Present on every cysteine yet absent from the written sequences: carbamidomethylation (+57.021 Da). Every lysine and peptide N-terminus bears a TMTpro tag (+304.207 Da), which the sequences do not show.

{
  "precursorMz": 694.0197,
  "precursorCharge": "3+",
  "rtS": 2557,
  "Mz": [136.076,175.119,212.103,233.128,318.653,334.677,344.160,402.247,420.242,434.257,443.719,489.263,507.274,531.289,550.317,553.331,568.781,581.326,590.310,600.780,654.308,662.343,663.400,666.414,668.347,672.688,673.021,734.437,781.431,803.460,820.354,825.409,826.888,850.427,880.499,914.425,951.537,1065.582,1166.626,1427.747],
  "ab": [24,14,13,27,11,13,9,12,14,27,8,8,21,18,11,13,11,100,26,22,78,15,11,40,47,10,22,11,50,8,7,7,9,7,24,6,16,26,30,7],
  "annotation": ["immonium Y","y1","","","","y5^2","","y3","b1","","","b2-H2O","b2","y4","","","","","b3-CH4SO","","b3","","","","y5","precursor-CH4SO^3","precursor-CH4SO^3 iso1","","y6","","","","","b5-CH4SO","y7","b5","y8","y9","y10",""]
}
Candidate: DSM(ox)PYTNAVIHEVQR, probability 0.99
Molecular formula: C83[13C]7H143N23[15N]2O29S
Calculated monoisotopic mass: 2079.0380 Da
Explained intensity: 56%
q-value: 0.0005
Protein: unspecific monooxygenase (Cyp2j9, Q9CRQ9)
Taxon: Mus musculus
Residues whose order the peaks leave open: P4-Y5, V13-Q14

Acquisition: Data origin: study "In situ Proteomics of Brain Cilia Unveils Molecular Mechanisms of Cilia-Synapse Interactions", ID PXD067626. Sampled organism(s): Mus musculus. The sample: extract: streptavidin-enriched biotinylated proteins; fraction: fraction 4. Enzymatic digestion was performed using trypsin. Note that fragmentation was by HCD.